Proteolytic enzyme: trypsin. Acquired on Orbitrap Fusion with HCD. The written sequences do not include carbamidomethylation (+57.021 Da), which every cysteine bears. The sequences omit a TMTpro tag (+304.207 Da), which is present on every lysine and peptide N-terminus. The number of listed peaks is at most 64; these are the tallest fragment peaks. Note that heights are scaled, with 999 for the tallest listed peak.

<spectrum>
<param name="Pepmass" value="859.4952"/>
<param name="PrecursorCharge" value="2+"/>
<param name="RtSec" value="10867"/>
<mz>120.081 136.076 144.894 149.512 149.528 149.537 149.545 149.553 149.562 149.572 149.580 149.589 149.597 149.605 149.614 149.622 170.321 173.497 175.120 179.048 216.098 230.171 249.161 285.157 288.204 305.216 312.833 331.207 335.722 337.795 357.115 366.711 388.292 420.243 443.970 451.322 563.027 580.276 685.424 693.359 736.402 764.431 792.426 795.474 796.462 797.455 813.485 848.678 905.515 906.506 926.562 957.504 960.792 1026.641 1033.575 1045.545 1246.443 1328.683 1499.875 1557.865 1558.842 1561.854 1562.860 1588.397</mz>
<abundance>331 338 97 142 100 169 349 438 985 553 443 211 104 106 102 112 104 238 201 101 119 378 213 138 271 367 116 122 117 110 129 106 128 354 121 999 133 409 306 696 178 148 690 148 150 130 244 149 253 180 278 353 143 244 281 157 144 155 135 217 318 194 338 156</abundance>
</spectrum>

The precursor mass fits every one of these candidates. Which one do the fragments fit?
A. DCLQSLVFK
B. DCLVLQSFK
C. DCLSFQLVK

Choice B, DCLVLQSFK. Matches (b and y ions) = 4 for A, 10 for B and 4 for C.

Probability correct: 0.99
Fragment assignments: y1 = 451.322 | y3 = 685.424 | y4 = 813.485 | y5 = 926.562 | b1 = 420.243 | b2 = 580.276 | b3 = 693.359 | b4 = 792.426 | b5 = 905.515 | b6 = 1033.575 | y4-H2O = 795.474 | y4-NH3 = 796.462 | a4 = 764.431 | Imm-F = 120.081 | intact tag = 305.216